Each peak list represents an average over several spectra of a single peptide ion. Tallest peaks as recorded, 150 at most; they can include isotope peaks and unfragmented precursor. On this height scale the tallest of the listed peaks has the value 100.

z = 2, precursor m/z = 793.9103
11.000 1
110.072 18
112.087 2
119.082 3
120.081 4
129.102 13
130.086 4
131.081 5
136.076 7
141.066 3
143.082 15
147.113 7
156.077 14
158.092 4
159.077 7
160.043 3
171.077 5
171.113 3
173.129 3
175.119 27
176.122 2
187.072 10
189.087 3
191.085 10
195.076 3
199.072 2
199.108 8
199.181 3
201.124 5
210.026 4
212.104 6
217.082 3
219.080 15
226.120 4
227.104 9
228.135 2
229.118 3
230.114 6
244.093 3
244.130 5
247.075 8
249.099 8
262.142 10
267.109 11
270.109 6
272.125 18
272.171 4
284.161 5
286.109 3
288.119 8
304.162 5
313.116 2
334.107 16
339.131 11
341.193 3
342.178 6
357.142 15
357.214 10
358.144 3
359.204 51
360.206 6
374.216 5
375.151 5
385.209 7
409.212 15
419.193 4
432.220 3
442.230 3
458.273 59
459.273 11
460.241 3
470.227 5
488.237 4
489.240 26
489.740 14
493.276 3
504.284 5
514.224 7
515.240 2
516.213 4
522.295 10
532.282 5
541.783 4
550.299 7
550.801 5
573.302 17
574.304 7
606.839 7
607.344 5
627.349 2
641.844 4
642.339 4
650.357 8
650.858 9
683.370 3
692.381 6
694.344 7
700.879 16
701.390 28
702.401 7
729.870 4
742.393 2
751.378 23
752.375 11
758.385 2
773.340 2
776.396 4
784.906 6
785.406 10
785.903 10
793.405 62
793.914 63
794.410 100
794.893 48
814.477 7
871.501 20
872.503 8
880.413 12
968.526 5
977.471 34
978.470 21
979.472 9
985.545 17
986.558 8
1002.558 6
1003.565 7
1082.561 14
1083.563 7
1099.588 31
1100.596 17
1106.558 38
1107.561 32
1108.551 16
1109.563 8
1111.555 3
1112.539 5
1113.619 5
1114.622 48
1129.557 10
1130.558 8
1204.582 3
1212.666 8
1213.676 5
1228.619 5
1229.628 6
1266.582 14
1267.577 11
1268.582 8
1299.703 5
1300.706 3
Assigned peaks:
  175.119 y1
  359.204 y3
  458.273 y4
  573.302 y5
  701.390 y6
  814.477 y7
  871.501 y8
  985.545 y9
  493.276 y9 2+
  1099.588 y10
  550.299 y10 2+
  1212.666 y11
  606.839 y11 2+
  1299.703 y12
  650.357 y12 2+
  700.879 y13 2+
  187.072 b2
  288.119 b3
  375.151 b4
  488.237 b5
  773.340 b8
  1129.557 b11
  1228.619 b12
  158.092 y1-NH3
  341.193 y3-H2O
  342.178 y3-NH3
  968.526 y9-NH3
  1082.561 y10-NH3
  541.783 y10-NH3 2+
  641.844 y12-NH3 2+
  270.109 b3-H2O
  357.142 b4-H2O
  470.227 b5-H2O
  159.077 a2
  460.241 a5
  784.906 prec-H2O 2+
  785.406 prec-NH3 2+
  793.914 prec 2+
  171.077 internal TS-H2O
  171.113 internal GL
  173.129 internal SL-CO
  189.087 internal TS
  199.072 internal DT-H2O
  201.124 internal SL
  217.082 internal DT
  228.135 internal LN
  244.130 internal KD
  284.161 internal VPS
  357.214 internal LKD
  112.087 imm(R-NH3)
  176.122 y1 M+1
  358.144 b4-H2O M+1
  360.206 y3 M+1
  459.273 y4 M+1
  550.801 y10 2+ M+1
  574.304 y5 M+1
  607.344 y11 2+ M+1
  642.339 y12-NH3 2+ M+1
  650.858 y12 2+ M+1
  702.401 y6 M+1
  785.903 prec-NH3 2+ M+1
  794.410 prec 2+ M+1
  872.503 y8 M+1
  986.558 y9 M+1
  1083.563 y10-NH3 M+1
  1100.596 y10 M+1
  1130.558 b11 M+1
  1213.676 y11 M+1
  1229.628 b12 M+1
  1300.706 y12 M+1
Rank 1: ADTSLNNGLKDVPSR
Probability correct: 0.99
Modifications: none | Theoretical neutral mass: 1585.8060 Da | Intensity explained: 49% | Bond coverage: 12 of 14

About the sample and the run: Sampled organism(s): Escherichia coli. Fragmentation method: HCD.